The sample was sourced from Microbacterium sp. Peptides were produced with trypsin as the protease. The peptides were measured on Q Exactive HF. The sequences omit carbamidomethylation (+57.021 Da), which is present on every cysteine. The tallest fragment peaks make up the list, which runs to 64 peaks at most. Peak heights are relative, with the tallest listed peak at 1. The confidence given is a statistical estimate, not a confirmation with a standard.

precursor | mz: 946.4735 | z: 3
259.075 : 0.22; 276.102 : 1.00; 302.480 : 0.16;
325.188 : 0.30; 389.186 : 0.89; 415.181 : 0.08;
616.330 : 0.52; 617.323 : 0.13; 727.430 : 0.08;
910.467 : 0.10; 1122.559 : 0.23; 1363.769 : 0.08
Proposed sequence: M[Oxidation]QILDAVDAASLRSDIPDFFPGDTVK 0.60
Interpreted peaks:
259.075,b2-17
276.102,b2
325.188,b3-64
389.186,b3
616.330,y6
910.467,y8